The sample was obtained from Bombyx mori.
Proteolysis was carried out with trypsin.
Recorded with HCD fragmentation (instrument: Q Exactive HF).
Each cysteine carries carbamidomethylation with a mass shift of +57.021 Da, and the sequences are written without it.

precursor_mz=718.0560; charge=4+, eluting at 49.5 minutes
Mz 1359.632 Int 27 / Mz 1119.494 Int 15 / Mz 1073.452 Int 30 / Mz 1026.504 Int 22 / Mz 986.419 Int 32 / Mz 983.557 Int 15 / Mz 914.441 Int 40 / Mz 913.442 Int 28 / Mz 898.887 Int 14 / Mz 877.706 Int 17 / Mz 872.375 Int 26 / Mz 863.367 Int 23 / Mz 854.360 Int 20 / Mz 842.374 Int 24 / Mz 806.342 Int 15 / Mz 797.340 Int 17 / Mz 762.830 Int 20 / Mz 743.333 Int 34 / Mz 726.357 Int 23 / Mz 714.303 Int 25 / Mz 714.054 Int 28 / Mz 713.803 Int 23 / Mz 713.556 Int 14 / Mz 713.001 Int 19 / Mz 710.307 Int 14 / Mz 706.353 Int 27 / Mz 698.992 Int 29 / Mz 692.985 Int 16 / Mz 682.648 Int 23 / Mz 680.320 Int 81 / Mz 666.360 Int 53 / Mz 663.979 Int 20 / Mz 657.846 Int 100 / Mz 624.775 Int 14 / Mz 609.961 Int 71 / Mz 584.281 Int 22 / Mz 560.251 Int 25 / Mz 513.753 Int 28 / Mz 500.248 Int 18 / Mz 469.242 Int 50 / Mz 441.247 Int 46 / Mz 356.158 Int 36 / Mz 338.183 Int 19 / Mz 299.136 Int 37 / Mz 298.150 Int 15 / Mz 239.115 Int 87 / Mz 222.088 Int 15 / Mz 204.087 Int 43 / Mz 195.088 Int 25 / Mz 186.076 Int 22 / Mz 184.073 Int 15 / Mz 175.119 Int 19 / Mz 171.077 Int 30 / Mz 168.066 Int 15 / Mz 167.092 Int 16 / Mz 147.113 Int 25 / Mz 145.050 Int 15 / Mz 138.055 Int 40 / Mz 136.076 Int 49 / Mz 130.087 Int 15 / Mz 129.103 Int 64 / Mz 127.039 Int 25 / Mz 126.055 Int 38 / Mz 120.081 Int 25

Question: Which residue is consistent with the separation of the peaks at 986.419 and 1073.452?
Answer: The spacing of 87.033 matches serine (S), whose residue mass is 87.032.

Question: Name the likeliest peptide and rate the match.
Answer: THVDDAAHTHYFESNASNENESHEK - 99%

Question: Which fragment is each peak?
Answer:
- imm(F), 120.081
- y1-H2O, 129.103
- y1-NH3, 130.087
- imm(Y), 136.076
- y1, 147.113
- b2, 239.115
- b3, 338.183
- y4, 500.248
- b11 2+, 624.775
- b7, 710.307
- precursor-H2O 4+, 713.556
- precursor-NH3 4+, 713.803
- precursor-NH3 4+ M+1, 714.054
- precursor-NH3 4+ M+2, 714.303
- y6, 743.333
- b13 2+, 762.830
- b14-H2O 2+, 797.340
- b14 2+, 806.342
- y7-H2O, 854.360
- b15 2+, 863.367
- y7, 872.375
- y23 3+, 877.706
- b16 2+, 898.887
- y8, 986.419
- y9, 1073.452

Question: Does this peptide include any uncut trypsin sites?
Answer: The peptide contains none.

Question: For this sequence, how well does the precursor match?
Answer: m/z calculated: 718.0566. Resulting error: -0.8 ppm.

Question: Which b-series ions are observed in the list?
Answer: b2, b3, b7, b11, b13, b14, b15 and b16.